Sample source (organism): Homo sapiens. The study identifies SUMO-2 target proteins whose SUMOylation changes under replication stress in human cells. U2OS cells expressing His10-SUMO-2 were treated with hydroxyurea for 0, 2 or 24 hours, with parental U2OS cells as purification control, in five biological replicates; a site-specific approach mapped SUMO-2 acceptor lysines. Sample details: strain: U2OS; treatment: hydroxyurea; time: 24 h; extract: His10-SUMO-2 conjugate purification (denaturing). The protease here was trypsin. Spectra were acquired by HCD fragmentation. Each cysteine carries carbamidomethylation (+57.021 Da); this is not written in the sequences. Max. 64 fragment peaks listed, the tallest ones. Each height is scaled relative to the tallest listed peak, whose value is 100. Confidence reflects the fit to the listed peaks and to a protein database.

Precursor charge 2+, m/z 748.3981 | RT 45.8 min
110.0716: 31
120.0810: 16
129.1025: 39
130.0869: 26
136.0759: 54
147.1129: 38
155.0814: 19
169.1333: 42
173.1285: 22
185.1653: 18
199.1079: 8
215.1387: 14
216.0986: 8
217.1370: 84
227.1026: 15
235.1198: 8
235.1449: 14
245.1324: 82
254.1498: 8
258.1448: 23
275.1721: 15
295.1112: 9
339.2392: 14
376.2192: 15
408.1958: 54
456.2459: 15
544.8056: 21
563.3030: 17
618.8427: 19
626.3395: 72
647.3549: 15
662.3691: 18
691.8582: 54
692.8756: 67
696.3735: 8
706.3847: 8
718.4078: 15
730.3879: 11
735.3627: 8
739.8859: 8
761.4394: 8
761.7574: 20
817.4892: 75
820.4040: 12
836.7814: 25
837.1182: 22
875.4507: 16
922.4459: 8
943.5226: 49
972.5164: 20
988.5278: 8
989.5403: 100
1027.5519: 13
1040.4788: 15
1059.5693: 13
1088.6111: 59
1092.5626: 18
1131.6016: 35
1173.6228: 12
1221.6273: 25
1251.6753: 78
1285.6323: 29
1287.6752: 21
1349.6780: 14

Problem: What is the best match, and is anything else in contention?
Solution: IMYVGDVRSVTQK [0.99]

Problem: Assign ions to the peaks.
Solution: 129.1025 (y1-H2O); 130.0869 (y1-NH3); 136.0759 (imm. Y); 147.1129 (y1); 217.1370 (a2); 245.1324 (b2); 258.1448 (y2-NH3); 275.1721 (y2); 295.1112 (MY internal); 376.2192 (y3); 408.1958 (b3); 544.8056 (y10++); 626.3395 (y11++); 691.8582 (y12++); 739.8859 (prec-NH3++); 817.4892 (y7); 972.5164 (y9-NH3); 989.5403 (y9); 1088.6111 (y10); 1221.6273 (b11); 1251.6753 (y11); 1349.6780 (b12)

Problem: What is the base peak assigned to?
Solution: The annotation at m/z 989.5403 is y9, which stands for the last 9 residues (GDVRSVTQK), charge 1+.